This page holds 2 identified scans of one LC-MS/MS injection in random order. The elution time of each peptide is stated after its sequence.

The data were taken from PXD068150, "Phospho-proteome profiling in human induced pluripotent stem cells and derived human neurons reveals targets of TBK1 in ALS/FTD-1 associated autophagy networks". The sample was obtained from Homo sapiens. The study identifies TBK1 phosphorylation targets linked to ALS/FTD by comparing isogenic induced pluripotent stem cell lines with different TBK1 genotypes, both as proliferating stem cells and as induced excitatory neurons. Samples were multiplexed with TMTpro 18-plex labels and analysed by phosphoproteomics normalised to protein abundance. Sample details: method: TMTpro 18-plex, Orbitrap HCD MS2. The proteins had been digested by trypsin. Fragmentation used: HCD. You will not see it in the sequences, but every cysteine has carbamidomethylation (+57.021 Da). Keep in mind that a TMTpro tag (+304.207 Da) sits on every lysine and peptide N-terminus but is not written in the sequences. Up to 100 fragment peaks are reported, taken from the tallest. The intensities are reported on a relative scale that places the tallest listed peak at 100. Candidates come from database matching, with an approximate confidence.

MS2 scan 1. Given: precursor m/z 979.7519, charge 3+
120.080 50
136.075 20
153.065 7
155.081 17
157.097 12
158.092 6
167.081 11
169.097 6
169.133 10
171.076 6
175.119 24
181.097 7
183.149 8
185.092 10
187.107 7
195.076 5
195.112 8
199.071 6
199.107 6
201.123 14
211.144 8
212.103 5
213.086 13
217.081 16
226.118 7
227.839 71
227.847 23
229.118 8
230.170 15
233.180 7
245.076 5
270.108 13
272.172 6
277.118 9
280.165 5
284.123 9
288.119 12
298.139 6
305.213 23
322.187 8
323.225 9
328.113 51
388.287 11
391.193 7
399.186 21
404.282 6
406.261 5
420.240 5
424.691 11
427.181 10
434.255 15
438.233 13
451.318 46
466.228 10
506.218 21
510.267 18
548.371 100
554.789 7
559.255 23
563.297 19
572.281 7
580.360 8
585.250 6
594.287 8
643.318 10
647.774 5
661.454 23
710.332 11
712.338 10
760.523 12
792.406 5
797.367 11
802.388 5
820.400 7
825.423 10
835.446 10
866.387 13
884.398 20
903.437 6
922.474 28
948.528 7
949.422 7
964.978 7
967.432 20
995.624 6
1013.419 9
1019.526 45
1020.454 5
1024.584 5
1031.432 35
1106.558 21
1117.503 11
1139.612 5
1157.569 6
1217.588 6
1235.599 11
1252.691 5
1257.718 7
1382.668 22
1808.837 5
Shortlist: {"EEM(ox)SSM(ox)PDDVFESPPLS(ph)ASYFR": "99%"}
Annotation:
175.119: y1
322.187: y2
572.281: y4
643.318: y5
1020.454: y8
1117.503: y9
559.255: y9++
434.255: b1
563.297: b2
710.332: b3
797.367: b4
884.398: b5
1031.432: b6
158.092: y1-NH3
712.338: y6-H3PO4
825.423: y7-H3PO4
922.474: y8-H3PO4
1019.526: y9-H3PO4
510.267: y9-H3PO4++
1106.558: y10-H3PO4
1235.599: y11-H3PO4
1382.668: y12-H3PO4
1808.837: y16-H3PO4
820.400: b5-CH4SO
866.387: b5-H2O
967.432: b6-CH4SO
1013.419: b6-H2O
406.261: a1
328.113: PDD internal
427.181: PDDV internal
120.080: imm. F
136.075: imm. Y
305.213: tag ion
Retention time: 199.0 min

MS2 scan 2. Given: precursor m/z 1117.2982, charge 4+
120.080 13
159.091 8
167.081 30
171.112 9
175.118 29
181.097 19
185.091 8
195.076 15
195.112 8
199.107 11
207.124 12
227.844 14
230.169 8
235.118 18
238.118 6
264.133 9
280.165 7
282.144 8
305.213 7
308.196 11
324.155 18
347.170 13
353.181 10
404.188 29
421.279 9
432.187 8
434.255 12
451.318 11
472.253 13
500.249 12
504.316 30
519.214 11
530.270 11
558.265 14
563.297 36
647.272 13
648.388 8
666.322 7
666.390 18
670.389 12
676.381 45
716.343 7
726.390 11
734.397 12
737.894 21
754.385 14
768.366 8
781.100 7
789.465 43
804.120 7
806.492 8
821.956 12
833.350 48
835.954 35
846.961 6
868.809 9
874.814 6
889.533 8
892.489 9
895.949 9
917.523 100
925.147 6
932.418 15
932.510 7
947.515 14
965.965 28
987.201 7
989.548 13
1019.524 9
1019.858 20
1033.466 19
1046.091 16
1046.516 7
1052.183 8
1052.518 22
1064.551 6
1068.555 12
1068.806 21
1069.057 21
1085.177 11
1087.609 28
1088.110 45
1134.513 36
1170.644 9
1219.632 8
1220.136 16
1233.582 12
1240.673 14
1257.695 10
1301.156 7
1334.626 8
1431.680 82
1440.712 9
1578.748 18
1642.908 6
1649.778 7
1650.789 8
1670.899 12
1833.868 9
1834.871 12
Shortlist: {"EEILQPPEPHPVPPILT(ph)PS(ph)PPSAFPTVTTVWQDNDR": "99%"}
Annotation:
175.118: y1
404.188: y3
519.214: y4
647.272: y5
833.350: y6
932.418: y7
1033.466: y8
1134.513: y9
1233.582: y10
1334.626: y11
1431.680: y12
716.343: y12++
1578.748: y13
1649.778: y14
1833.868: y16
965.965: y17++
434.255: b1
563.297: b2
676.381: b3
789.465: b4
917.523: b5
1240.673: b8
737.894: b10++
1670.899: b12
835.954: b12++
989.548: b15++
1046.091: b16++
1087.609: b17-H3PO4++
1219.632: b19-H3PO4++
648.388: a3
889.533: a5
1642.908: a12
167.081: PS-H2O internal
171.112: PT-CO internal
181.097: PT-H2O internal
185.091: PS internal
195.112: PP internal
199.107: PT internal
207.124: PH-CO internal
235.118: PH internal
264.133: PPS-H2O internal
282.144: PPS internal
308.196: PPI internal
324.155: PPE internal
353.181: PPSA internal
421.279: PPIL internal
500.249: PPSAF internal
504.316: PVPPI internal
558.265: PPEPH internal
120.080: imm. F
159.091: imm. W
305.213: tag ion
1088.110: b17-H3PO4++ isotope
1220.136: b19-H3PO4++ isotope
1650.789: y14 isotope
1834.871: y16 isotope
Retention time: 217.8 min